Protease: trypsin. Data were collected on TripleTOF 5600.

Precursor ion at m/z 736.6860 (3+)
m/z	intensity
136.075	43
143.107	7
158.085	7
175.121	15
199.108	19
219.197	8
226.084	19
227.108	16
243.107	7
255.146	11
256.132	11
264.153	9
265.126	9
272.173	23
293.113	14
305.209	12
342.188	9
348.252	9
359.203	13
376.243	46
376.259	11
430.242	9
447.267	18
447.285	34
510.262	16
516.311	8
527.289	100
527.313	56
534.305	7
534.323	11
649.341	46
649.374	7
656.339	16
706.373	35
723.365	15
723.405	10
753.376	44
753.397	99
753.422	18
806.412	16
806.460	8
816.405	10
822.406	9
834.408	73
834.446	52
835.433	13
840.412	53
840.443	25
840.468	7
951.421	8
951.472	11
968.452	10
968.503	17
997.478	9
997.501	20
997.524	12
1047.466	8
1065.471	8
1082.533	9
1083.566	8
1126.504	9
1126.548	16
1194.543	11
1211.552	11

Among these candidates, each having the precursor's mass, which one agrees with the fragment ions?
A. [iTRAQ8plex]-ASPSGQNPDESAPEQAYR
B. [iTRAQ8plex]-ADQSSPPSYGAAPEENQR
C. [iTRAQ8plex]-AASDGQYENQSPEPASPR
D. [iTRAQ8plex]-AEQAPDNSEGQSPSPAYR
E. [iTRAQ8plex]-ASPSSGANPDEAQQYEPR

C

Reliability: 99%
Explained peaks:
- immonium Y, 136.075
- y1, 175.121
- y2-NH3, 255.146
- int(PAS), 256.132
- y5++, 264.153
- y2, 272.173
- int(YE), 293.113
- a1, 348.252
- y3, 359.203
- b1, 376.243
- y4, 430.242
- b2, 447.285
- y5-NH3, 510.262
- b3-H2O, 516.311
- y5, 527.289
- b3, 534.323
- b4, 649.341
- y6, 656.339
- b5, 706.373
- y7, 753.397
- b6-H2O, 816.405
- y8-H2O, 822.406
- y8, 840.412
- b7, 997.478
- y10, 1082.533
- b8, 1126.548
- y11-NH3, 1194.543
- y11, 1211.552